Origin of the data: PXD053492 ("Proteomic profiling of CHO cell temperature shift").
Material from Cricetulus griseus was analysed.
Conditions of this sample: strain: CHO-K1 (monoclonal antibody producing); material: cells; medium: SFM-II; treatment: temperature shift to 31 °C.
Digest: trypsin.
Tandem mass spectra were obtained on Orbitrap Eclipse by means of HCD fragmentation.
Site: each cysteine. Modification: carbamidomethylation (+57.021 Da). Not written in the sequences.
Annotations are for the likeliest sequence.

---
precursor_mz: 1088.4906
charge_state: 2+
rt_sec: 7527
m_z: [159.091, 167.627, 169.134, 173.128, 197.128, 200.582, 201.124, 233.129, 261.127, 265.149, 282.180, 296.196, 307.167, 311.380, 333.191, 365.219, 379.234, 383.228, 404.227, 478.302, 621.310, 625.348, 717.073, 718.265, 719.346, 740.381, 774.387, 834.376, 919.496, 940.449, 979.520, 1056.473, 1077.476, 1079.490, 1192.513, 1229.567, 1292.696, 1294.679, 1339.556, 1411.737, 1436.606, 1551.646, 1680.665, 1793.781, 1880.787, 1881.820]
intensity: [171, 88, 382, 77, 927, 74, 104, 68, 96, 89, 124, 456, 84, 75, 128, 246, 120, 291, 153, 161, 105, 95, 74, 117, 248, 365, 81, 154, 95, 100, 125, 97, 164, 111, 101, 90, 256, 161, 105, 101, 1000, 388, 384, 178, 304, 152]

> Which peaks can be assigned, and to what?
159.091 (imm(W)), 169.134 (a2), 173.128 (int SI-CO), 197.128 (b2), 201.124 (int SI), 296.196 (b3), 333.191 (y2), 365.219 (b4-H2O), 383.228 (b4), 404.227 (y3), 478.302 (b5-H2O), 625.348 (b6), 718.265 (int PFDQDD), 719.346 (y5), 740.381 (b7), 834.376 (y6), 1079.490 (parent-H2O^2), 1339.556 (y10), 1436.606 (y11), 1551.646 (y12), 1680.665 (y13), 1793.781 (y14), 1880.787 (y15)

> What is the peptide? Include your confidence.
PVVSIEDPFDQDDWEAWK
Chance of being right: 99%

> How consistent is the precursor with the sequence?
Error in ppm: -6.0 (calculated m/z 1088.4971).